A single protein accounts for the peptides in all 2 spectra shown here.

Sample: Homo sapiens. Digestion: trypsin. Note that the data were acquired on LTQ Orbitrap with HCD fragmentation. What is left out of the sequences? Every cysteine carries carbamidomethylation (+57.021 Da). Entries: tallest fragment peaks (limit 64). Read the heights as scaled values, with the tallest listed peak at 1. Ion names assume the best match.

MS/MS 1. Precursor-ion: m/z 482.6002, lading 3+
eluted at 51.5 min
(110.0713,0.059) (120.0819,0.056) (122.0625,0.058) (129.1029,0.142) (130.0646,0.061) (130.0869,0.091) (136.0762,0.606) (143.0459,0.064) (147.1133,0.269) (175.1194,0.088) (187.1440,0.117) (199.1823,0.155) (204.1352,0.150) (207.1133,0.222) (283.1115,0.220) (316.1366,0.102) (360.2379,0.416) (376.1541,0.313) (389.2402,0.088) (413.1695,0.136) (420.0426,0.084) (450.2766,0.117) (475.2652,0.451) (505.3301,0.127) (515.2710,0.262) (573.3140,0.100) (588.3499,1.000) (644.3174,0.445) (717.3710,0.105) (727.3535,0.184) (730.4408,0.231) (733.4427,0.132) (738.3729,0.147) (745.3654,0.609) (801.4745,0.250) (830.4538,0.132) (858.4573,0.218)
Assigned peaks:
175.12,y1 +R
360.24,y3 +GK
475.27,y4 +D
588.35,y5 +L
515.27,b4
644.32,b5 +E
745.37,b6 +T
858.46,b7 +I
727.35,b6-H2O
717.37,a6
830.45,a7
Best hit: RATWETILDGKR, 99%

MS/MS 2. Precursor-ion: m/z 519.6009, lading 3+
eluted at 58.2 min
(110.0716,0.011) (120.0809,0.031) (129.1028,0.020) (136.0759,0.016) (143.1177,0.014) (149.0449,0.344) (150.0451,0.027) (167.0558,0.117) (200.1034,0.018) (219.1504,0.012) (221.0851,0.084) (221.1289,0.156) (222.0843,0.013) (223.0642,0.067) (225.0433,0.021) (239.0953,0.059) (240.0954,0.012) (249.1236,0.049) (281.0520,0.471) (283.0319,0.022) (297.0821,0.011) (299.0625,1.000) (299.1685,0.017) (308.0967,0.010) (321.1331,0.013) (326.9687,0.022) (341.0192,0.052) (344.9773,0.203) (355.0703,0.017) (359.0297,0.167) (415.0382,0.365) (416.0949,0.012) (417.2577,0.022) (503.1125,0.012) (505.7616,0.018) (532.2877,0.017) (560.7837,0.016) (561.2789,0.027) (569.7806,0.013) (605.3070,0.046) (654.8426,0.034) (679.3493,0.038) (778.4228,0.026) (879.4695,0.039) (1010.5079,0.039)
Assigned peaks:
417.26,y3 +KNR
532.29,y4 +D
679.35,y5 +F
778.42,y6 +V
879.47,y7 +T
1010.51,y8 +M
505.76,y8^2
569.78,y9^2 +Q
605.31,y10^2 +A
654.84,y11^2 +V
249.12,b2 +TF
560.78,y9-H2O^2
561.28,y9-NH3^2
221.13,a2
120.08,F immonium
Best hit: TFVAQMTVFDKNR, 99%

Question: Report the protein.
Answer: Polycomb protein SUZ12 (SUZ12, Q15022).

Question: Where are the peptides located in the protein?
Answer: TFVAQMTVFDKNR (294-306), RATWETILDGKR (331-342).

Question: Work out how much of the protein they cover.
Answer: 25 of the 739 residues, or 3%.